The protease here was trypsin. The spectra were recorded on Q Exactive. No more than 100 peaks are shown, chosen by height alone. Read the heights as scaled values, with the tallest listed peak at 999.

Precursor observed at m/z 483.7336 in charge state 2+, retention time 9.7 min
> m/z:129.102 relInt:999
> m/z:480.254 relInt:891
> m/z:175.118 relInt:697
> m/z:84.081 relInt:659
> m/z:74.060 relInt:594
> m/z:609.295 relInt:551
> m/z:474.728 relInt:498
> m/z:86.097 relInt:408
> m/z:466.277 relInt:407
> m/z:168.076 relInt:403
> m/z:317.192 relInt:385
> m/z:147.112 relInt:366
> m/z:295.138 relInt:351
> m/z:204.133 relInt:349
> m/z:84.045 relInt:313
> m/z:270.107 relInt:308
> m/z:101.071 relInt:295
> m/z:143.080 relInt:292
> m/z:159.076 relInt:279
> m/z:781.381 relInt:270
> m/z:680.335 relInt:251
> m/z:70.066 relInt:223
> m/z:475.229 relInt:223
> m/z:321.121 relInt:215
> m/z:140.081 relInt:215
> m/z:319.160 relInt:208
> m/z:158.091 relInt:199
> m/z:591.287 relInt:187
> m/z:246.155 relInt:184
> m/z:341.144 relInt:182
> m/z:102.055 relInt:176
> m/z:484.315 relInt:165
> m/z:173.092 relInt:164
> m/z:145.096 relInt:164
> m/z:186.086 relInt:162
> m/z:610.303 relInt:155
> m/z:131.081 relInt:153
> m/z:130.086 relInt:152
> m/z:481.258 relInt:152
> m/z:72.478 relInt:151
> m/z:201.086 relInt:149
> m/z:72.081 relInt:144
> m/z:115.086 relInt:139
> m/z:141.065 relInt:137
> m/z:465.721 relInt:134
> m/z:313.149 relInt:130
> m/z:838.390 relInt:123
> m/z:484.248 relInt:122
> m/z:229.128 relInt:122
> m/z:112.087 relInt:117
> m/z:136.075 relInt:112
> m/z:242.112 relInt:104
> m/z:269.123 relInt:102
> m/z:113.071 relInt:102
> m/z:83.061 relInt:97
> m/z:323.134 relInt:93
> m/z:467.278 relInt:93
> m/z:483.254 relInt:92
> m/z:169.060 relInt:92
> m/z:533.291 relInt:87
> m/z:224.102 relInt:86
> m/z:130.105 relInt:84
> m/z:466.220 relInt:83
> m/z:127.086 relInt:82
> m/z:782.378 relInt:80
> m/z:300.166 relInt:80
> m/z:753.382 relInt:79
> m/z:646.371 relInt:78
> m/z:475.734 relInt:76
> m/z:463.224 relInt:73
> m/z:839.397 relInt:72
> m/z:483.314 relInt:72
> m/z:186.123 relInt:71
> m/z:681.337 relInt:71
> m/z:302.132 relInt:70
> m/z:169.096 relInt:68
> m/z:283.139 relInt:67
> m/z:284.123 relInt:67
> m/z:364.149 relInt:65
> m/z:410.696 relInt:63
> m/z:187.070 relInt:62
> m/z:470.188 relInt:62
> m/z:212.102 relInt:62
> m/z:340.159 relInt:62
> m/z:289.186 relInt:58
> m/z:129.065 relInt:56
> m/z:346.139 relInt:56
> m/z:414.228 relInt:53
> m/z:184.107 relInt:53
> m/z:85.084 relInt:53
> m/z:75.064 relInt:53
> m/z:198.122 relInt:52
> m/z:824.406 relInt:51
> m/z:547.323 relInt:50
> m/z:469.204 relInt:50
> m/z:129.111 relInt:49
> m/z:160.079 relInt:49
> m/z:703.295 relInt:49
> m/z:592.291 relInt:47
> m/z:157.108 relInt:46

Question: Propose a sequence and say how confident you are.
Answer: QGTAEYAAR [99%]

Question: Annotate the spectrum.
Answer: y(1) 175.118, y(2) 246.155, y(3) 317.192, y(4) 480.254, y(5) 609.295, y(6) 680.335, y(7) 781.381, b(2) 186.086, y(1)-H2O 157.108, y(2)-NH3 229.128, y(3)-NH3 300.166, y(4)-NH3 463.224, y(5)-H2O 591.287, y(8)-H2O++ 410.696, b(2)-H2O 168.076, b(2)-NH3 169.060, b(3)-H2O 269.123, b(3)-NH3 270.107, b(4)-H2O 340.159, b(4)-NH3 341.144, b(5)-H2O 469.204, b(5)-NH3 470.188, b(7)-H2O 703.295, a(1) 101.071, a(2) 158.091, precursor-H2O++ 474.728, internal TAE-H2O 284.123, internal TAE 302.132, internal AEY-H2O 346.139, internal AEY 364.149, Imm-T 74.060, Imm-E-H2O 84.045, Imm-E 102.055, Imm-R-NH3 112.087, Imm-R 129.111, Imm-Y 136.075, Imm-T M+1 75.064, precursor-H2O++ M+1 475.229, precursor-H2O++ M+2 475.734, y(4) M+1 481.258, y(5)-H2O M+1 592.291, y(5) M+1 610.303, y(6) M+1 681.337, y(7) M+1 782.378

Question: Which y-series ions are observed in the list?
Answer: y1, y2, y3, y4, y5, y6 and y7.

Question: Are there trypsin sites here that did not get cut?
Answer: Missed sites: 0.

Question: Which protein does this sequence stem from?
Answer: DUF255 domain-containing protein (NITMOv2_2100, A0A0K2GD45), residues 712 to 720.